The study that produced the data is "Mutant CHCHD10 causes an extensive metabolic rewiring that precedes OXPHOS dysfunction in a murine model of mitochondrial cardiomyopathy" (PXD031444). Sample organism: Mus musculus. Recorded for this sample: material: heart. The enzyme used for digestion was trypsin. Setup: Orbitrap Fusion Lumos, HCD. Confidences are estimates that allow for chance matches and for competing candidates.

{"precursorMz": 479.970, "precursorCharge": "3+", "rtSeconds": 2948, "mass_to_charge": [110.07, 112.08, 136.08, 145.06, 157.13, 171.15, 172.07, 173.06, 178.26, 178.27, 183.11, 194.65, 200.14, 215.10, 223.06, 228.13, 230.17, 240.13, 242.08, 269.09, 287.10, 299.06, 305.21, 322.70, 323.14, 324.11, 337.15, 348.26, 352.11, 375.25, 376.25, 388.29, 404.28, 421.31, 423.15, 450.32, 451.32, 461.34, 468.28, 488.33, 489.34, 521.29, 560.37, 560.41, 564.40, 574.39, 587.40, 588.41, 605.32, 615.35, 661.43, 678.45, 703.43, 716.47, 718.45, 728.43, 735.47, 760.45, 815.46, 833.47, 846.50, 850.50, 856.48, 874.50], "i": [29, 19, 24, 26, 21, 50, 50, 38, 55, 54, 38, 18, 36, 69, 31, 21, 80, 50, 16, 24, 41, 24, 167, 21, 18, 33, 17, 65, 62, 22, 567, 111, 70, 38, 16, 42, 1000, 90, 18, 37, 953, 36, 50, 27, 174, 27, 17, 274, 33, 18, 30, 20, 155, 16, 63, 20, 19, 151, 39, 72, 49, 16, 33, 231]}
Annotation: 145.06 = internal DG-CO; 172.07 = internal GN; 173.06 = internal DG; 200.14 = internal NL-CO; 215.10 = internal VD; 228.13 = internal NL; 287.10 = internal DGN; 305.21 = intact tag; 348.26 = a1; 376.25 = b1; 451.32 = y1; 461.34 = a2; 489.34 = b2; 560.41 = a3; 564.40 = y2; 588.41 = b3; 678.45 = y3; 703.43 = b4; 718.45 = y4-NH3; 735.47 = y4; 760.45 = b5; 833.47 = y5-NH3; 846.50 = a6; 850.50 = y5; 856.48 = b6-H2O; 874.50 = b6
Putative IDs:
1. (tmtpro)-AIVDGNLK(tmtpro) [secure, 99%]
PTMs: a TMTpro tag on the N-terminus and a TMTpro tag on K8
Share of listed intensity explained: 77%
Backbone bonds with an ion: 7 of 7
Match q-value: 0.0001